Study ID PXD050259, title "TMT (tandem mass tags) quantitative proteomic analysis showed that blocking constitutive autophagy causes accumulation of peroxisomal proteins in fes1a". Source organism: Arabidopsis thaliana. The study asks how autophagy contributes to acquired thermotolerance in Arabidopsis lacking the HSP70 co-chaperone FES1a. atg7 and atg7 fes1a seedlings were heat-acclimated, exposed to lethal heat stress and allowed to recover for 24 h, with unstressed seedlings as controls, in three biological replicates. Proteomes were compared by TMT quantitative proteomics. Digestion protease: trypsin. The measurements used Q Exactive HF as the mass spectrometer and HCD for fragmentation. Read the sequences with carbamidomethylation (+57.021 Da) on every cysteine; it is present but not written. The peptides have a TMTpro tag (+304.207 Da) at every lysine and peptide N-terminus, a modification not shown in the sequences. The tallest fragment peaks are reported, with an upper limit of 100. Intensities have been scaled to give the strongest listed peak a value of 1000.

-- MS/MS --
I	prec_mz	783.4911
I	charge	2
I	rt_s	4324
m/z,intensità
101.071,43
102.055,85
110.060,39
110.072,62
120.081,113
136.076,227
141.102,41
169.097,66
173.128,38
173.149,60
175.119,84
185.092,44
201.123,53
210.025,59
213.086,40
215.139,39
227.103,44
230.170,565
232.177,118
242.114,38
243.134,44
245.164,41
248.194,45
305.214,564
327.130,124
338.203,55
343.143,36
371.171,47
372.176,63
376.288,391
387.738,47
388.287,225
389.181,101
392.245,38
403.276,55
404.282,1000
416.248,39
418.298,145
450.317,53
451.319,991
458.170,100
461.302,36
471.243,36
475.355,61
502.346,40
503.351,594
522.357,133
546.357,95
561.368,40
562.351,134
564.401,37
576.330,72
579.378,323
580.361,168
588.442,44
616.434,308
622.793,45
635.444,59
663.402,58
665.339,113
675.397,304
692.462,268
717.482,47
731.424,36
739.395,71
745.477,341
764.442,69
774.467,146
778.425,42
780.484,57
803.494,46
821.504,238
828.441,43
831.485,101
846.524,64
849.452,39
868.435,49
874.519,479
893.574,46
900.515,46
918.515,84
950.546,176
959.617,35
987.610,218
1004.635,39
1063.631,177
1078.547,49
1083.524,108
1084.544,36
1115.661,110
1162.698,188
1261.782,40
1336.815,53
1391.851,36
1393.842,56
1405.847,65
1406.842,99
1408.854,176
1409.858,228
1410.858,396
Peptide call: VVLEELQK (99%)
Modified residues: only the fixed ones; Chemical formula: C59[13C]14H126N12[15N]4O20; Monoisotopic mass: 1564.9685 Da; Error: -0.6 ppm; Share of listed intensity explained: 53%; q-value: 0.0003; Observed mass: 1564.968 Da; Order not shown by the fragments: none
Peak identities: immonium Q at 101.071, immonium E at 102.055, int(LE-CO) at 215.139, int(LE) at 243.134, whole tag at 305.214, int(LEE) at 372.176, a1 at 376.288, b1 at 404.282, y1 at 451.319, int(VLEE) at 471.243, a2 at 475.355, b2 at 503.351, y2-H2O at 561.368, y2-NH3 at 562.351, y2 at 579.378, a3 at 588.442, b3 at 616.434, y3 at 692.462, a4 at 717.482, b4 at 745.477, y4-H2O at 803.494, y4 at 821.504, a5 at 846.524, b5 at 874.519, y5 at 950.546, b6 at 987.610, y6 at 1063.631, b7 at 1115.661, y7 at 1162.698